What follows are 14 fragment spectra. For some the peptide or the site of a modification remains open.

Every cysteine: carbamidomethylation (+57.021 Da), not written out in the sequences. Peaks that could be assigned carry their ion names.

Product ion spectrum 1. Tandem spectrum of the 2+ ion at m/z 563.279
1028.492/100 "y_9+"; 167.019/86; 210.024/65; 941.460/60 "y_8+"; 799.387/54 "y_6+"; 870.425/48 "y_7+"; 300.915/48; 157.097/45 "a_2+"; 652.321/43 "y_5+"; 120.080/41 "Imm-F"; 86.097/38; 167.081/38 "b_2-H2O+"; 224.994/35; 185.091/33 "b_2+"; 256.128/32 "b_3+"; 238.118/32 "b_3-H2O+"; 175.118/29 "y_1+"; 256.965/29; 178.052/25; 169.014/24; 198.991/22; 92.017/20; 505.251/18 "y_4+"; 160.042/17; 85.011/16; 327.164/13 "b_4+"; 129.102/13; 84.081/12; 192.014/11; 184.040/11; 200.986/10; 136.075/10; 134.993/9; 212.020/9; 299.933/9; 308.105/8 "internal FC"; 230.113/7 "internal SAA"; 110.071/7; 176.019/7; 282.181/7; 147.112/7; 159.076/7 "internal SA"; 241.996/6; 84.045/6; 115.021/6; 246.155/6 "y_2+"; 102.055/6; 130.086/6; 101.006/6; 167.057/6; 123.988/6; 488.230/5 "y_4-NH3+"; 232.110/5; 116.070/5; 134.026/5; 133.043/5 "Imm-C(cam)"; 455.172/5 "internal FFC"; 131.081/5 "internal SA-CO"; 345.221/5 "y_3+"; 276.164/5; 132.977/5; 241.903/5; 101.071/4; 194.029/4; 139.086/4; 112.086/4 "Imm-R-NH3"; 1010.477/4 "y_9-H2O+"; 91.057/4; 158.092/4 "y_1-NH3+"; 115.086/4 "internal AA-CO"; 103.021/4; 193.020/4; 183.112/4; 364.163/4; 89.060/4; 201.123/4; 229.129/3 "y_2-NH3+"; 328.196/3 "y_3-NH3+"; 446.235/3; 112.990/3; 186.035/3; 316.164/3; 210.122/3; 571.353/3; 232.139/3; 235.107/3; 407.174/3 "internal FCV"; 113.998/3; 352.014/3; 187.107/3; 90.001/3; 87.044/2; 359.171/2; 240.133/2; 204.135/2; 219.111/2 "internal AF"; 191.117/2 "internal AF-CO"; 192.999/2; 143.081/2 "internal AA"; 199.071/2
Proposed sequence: PSAAFFCVAR (prob. 99%)

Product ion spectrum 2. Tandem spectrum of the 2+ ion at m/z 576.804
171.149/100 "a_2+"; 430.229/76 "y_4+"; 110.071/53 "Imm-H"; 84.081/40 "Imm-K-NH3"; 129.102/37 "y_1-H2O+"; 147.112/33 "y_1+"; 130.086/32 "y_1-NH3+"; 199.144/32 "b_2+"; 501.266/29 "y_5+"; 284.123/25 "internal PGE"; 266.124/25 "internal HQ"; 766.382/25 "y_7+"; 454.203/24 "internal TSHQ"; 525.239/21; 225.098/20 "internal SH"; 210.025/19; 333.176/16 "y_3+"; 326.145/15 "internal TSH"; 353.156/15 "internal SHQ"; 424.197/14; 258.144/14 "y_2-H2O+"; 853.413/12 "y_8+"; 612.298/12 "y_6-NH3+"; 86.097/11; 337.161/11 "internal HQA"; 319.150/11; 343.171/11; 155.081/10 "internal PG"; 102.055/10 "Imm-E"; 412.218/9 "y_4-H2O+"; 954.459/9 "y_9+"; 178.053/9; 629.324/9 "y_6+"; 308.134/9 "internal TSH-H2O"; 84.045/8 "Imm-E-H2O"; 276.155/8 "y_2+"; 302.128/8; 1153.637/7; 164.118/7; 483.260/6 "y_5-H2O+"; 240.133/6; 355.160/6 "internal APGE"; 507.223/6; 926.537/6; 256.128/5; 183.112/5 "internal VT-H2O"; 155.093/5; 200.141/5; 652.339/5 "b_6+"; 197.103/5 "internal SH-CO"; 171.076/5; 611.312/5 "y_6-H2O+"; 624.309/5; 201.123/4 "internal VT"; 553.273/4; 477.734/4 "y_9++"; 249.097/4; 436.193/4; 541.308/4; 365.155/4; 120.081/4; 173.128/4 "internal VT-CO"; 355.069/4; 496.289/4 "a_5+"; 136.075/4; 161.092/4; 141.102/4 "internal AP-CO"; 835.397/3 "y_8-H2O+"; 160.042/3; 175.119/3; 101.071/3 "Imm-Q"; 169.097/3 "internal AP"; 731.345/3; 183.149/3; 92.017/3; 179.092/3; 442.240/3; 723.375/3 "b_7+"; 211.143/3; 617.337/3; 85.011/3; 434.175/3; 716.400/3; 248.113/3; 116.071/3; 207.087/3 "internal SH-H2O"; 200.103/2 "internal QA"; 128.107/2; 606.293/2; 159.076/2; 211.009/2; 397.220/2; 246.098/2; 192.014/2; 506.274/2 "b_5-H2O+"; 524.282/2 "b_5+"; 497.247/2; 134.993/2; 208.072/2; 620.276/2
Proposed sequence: VVTSHQAPGEK (prob. 99%)

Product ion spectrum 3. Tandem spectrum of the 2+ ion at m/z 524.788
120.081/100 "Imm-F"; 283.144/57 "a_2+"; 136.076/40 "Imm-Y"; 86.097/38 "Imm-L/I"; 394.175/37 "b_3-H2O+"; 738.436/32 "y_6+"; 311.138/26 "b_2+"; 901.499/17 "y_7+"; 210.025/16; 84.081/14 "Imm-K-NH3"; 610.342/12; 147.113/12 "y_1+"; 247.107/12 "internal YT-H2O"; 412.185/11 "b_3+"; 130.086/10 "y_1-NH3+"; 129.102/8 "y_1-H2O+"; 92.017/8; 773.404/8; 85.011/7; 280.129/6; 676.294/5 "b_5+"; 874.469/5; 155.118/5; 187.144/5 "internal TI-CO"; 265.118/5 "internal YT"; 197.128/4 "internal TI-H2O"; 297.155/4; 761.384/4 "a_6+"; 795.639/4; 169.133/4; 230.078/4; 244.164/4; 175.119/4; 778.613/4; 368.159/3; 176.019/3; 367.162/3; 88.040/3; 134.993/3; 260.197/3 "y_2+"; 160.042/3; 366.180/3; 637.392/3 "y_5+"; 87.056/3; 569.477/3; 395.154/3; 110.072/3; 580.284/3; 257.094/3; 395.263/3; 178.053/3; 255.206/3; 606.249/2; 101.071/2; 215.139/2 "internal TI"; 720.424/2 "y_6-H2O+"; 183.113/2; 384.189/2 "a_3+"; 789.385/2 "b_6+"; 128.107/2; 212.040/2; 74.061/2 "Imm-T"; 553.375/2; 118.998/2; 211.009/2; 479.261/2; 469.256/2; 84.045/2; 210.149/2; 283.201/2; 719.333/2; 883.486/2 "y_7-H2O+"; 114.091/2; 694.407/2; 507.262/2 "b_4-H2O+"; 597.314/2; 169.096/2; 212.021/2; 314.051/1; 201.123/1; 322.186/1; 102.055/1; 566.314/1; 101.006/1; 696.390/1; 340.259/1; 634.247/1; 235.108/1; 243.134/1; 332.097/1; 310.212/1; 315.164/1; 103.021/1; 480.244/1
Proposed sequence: FYTIEILK, carrying a sodium ion in place of a proton (+21.982 Da) at an undetermined site (prob. 90%)

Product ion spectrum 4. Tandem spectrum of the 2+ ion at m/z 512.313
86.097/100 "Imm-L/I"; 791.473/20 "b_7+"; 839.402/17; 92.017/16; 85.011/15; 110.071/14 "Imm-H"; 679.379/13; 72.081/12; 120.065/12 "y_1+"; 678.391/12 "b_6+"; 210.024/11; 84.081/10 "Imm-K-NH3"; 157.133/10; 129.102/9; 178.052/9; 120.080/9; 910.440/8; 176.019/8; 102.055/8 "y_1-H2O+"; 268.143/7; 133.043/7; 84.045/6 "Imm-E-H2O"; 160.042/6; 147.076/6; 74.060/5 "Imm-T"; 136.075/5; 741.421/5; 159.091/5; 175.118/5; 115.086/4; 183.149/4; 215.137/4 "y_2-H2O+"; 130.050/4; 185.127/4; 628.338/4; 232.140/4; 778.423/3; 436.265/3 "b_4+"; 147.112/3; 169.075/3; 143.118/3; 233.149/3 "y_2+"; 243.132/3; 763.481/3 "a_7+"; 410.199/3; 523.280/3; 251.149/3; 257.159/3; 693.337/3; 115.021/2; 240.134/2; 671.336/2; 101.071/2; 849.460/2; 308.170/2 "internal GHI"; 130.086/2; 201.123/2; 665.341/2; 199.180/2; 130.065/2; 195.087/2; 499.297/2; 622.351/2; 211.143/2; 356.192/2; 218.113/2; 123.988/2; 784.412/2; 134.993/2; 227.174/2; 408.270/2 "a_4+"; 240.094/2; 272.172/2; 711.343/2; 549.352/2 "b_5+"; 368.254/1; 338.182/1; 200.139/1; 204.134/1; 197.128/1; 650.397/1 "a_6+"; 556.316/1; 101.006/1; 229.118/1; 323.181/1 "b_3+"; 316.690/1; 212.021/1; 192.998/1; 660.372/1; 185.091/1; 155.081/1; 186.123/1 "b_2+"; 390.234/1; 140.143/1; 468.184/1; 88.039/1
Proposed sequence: KGHILELLT (prob. 99%)

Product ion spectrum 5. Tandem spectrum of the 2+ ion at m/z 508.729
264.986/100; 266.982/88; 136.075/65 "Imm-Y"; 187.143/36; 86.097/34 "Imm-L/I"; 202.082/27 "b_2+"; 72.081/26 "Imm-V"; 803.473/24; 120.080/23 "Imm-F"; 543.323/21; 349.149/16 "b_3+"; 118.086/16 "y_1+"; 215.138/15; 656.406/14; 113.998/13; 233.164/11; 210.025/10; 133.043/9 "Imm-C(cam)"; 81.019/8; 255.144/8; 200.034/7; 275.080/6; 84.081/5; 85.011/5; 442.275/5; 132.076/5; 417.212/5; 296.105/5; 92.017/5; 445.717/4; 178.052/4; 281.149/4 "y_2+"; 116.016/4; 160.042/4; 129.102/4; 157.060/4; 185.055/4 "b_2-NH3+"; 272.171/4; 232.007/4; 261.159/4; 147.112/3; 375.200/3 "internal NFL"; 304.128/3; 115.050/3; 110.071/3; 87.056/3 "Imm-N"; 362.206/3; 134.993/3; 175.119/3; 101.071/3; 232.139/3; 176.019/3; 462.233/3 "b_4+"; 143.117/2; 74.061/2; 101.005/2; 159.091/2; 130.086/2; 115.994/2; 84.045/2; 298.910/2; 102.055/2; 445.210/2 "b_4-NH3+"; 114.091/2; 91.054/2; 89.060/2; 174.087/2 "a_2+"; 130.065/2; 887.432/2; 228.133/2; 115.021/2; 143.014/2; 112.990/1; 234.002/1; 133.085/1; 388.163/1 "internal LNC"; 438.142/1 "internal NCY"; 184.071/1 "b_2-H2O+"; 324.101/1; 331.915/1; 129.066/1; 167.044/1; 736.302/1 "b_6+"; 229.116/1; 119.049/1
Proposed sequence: SNFLNCYV (prob. 55%)

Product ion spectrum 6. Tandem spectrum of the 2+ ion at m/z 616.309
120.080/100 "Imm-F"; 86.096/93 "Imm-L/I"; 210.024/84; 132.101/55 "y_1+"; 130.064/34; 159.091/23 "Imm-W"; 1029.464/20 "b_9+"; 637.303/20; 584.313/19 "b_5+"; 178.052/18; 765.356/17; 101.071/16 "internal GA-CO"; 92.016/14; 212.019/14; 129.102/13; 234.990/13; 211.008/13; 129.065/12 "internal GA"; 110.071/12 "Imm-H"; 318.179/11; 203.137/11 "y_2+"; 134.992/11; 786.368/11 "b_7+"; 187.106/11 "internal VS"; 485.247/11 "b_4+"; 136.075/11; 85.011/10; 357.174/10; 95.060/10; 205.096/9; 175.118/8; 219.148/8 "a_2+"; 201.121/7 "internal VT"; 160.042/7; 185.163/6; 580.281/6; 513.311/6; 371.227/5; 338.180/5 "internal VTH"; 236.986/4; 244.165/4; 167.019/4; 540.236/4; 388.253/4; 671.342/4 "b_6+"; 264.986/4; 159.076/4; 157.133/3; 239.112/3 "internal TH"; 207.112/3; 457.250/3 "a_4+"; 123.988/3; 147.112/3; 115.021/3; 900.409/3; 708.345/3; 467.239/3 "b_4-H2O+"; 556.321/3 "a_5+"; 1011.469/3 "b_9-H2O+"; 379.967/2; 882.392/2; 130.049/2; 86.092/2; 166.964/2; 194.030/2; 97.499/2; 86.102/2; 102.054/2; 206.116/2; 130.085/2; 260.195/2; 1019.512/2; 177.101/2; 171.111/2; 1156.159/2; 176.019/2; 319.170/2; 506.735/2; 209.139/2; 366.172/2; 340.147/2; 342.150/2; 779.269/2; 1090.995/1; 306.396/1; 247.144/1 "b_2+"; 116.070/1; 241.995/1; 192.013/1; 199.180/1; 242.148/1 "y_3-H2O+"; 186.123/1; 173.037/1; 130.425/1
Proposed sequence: FVTHVSDWGAL (prob. 99%)

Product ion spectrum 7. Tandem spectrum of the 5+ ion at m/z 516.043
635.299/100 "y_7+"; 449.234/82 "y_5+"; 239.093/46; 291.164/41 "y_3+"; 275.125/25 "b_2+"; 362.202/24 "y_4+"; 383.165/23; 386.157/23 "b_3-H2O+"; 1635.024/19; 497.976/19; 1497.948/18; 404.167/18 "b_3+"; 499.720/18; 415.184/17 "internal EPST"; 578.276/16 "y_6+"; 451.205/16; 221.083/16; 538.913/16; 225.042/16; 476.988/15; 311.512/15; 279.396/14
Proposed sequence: HHEPSTRAGSSRHSQ[+0.9840]VGQ[+0.9840]GESAGSK (prob. 45%); alternatively HHEPSTRAGSSRHSQ[+0.9840]VGQGESAGSK selected as M+1 (prob. 25%); alternatively HHEPSTRAGSSRHSQVGQ[+0.9840]GESAGSK selected as M+1 (prob. 10%)
A deamidated peptide is hard to tell from a heavier isotope of the unmodified one.

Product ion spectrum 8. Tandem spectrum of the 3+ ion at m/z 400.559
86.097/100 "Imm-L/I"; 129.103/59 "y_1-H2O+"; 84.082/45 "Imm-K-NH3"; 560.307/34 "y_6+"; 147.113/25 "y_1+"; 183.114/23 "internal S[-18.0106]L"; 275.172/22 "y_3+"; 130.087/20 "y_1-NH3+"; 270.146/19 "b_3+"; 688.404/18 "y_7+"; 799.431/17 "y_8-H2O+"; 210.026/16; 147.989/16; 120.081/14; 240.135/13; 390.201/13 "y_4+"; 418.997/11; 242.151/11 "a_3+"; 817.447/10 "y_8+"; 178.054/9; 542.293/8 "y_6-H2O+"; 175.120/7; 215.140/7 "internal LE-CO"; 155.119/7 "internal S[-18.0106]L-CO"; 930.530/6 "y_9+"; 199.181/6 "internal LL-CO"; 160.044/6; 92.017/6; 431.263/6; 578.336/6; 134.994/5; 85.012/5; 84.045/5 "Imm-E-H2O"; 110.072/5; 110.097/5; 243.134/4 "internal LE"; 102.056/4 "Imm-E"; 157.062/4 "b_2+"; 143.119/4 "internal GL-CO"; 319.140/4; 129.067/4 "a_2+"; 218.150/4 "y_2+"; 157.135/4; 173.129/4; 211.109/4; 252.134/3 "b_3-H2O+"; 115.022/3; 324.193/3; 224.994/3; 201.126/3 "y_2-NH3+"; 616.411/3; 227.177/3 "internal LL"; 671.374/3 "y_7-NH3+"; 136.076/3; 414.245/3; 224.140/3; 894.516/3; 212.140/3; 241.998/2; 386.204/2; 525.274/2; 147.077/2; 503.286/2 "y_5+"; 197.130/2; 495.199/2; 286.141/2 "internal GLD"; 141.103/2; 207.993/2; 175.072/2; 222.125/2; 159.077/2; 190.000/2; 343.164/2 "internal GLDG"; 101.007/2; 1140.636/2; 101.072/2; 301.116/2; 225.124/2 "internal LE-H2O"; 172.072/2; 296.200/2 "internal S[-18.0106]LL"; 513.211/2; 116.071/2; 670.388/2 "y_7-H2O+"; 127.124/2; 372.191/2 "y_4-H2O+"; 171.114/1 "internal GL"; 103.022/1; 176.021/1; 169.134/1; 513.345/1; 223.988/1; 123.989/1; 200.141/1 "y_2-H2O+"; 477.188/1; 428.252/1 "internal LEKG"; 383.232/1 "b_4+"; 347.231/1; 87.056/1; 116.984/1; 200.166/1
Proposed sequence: SS[-18.0106]LLEKGLDGAK (prob. 40%); alternatively S[-18.0106]SLLEKGLDGAK (prob. 40%)
Localization is not certain.

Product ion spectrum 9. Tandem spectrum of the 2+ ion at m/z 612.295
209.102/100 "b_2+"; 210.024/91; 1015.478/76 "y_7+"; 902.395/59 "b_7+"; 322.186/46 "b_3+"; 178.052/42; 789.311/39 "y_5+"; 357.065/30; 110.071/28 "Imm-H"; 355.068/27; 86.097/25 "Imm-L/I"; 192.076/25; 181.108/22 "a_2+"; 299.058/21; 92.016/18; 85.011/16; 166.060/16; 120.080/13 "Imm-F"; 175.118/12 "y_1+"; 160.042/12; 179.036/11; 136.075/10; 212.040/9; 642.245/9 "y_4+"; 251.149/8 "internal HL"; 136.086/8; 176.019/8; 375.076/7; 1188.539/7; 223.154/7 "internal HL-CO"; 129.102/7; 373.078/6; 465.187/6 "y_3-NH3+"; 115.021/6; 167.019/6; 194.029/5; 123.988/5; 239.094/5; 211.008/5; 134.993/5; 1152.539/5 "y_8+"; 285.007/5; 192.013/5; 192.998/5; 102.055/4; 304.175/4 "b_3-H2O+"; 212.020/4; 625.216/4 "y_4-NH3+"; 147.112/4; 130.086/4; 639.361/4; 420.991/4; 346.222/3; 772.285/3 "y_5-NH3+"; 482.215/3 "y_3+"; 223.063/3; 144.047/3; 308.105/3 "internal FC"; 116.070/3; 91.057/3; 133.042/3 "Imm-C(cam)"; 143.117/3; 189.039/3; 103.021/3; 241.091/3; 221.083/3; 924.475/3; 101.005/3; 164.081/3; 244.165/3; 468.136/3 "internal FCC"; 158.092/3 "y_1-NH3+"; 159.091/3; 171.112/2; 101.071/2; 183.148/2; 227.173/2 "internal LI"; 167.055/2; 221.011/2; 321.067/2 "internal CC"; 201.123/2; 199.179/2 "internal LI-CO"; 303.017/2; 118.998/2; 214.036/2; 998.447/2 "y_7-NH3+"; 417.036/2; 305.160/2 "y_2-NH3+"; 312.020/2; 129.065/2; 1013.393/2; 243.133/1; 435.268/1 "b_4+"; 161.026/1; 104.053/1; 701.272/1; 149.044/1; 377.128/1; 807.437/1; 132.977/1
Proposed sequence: AHLIFCCFR (prob. 99%)

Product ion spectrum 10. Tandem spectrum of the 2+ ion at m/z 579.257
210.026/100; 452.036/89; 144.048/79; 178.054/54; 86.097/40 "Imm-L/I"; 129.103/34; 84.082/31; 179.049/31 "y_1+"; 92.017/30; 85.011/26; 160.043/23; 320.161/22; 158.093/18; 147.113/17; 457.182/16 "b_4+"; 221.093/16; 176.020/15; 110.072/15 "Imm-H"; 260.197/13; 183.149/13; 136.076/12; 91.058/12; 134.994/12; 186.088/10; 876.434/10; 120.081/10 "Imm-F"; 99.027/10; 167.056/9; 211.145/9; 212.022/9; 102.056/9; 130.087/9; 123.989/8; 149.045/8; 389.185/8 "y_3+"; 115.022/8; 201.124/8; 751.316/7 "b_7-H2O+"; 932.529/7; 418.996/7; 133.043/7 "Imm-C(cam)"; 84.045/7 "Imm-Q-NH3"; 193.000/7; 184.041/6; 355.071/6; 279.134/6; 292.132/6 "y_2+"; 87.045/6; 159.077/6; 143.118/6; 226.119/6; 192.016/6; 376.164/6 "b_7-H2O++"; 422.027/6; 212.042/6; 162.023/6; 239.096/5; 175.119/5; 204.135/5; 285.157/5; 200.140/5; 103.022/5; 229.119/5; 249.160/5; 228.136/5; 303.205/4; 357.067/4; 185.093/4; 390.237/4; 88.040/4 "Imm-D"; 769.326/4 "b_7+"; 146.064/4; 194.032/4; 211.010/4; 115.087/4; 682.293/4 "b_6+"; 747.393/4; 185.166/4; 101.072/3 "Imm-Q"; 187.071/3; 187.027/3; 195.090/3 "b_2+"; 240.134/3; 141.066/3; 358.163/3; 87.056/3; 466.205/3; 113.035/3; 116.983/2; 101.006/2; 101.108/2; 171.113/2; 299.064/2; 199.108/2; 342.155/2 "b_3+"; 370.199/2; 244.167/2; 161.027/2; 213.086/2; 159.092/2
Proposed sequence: HGFDPQSPLC (prob. 85%)

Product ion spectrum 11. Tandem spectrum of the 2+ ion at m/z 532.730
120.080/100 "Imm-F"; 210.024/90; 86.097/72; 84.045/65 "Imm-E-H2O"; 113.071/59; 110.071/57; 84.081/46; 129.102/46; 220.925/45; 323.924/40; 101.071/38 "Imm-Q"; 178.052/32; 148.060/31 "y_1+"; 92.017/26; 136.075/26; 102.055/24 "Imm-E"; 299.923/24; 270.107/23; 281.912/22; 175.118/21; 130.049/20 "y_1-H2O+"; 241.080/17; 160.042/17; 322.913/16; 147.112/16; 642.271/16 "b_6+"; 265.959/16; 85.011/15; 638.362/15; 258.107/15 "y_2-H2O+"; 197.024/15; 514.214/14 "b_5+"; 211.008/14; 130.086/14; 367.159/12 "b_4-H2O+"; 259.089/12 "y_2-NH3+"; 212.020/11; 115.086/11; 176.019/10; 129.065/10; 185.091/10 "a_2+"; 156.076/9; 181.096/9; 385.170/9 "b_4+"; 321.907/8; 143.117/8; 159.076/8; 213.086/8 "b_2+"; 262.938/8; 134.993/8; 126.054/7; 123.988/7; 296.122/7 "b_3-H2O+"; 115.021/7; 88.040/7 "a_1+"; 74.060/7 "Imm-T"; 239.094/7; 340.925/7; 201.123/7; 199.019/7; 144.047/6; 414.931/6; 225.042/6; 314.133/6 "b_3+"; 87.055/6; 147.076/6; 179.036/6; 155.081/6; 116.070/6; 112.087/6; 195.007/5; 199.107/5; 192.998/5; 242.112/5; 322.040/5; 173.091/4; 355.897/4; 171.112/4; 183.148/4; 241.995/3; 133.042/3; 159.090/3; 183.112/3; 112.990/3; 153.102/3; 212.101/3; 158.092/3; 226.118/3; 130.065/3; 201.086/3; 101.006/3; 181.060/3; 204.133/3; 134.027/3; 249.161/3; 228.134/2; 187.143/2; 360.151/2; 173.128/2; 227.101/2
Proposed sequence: DPTAEQFQE (prob. 75%)

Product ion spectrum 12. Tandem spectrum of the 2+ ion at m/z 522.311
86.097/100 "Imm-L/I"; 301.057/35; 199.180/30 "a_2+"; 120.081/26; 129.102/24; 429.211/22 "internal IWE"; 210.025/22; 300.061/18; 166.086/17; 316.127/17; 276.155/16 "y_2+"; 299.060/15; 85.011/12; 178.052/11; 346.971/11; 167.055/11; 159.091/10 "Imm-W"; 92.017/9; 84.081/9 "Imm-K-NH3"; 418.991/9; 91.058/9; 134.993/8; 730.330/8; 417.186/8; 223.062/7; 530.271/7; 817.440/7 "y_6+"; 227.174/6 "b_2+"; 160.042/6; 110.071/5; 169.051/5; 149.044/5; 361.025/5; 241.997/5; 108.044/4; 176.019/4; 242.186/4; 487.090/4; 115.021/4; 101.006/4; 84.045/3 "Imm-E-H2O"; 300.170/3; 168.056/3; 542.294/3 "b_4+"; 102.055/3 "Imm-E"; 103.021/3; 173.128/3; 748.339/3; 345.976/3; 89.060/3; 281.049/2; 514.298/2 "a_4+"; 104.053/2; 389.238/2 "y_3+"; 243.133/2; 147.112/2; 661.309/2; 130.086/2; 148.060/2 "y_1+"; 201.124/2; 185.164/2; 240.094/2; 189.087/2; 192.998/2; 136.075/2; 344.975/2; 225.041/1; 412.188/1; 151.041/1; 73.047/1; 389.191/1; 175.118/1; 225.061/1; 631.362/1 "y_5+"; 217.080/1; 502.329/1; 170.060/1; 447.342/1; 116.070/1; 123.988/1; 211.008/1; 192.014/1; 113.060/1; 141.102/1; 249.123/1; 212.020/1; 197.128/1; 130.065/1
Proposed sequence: IIWELIKE (prob. 75%)

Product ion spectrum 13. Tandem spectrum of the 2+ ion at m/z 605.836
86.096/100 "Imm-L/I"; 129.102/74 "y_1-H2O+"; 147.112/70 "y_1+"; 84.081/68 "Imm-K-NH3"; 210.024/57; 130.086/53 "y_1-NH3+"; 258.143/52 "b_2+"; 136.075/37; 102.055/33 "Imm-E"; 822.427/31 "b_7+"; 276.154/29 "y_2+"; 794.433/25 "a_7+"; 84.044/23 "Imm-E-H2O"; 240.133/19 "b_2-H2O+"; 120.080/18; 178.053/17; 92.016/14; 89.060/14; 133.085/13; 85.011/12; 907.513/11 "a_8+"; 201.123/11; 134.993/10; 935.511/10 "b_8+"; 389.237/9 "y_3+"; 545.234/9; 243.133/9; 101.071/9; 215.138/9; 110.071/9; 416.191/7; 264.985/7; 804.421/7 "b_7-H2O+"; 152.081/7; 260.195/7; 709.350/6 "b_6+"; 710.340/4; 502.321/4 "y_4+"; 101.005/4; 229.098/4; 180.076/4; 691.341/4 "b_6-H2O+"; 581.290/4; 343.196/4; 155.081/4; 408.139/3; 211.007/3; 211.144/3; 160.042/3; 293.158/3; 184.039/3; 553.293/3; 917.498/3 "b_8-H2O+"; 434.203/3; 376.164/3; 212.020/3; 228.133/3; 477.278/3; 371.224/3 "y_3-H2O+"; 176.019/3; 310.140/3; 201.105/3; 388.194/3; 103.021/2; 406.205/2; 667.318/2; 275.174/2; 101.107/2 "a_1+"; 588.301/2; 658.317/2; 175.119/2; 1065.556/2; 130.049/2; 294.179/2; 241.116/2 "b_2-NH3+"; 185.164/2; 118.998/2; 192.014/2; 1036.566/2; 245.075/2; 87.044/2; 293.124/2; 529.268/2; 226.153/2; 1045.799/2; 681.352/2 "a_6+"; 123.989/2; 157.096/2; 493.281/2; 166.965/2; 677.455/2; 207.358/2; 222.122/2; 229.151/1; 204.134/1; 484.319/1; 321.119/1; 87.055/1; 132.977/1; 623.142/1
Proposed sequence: KEETAKLIEK with a sodium ion in place of a proton (+21.982 Da); the site is not settled (prob. 90%)

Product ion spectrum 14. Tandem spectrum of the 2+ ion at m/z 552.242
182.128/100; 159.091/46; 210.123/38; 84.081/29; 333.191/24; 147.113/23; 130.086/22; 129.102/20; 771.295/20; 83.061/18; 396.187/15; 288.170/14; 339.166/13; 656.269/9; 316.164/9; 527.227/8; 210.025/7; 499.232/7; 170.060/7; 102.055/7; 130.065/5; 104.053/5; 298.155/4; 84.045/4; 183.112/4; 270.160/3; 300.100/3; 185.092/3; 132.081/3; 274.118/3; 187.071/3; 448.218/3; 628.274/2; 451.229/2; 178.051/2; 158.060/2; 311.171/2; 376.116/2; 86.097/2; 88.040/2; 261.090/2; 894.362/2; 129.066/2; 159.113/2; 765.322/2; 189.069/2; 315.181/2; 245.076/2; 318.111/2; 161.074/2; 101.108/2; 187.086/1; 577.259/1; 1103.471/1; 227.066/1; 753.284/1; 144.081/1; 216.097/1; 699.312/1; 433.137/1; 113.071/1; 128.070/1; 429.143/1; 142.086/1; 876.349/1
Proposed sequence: not identified

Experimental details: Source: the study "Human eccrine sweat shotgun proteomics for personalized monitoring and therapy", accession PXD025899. Sample organism: Homo sapiens. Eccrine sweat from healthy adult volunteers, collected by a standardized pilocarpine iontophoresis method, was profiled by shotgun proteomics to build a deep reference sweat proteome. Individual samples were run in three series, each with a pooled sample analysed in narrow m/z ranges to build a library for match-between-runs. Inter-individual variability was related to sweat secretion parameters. The digestion used trypsin. The measurements were made on Q Exactive Plus. Charge deconvolution was applied to those fragments whose charge was readable.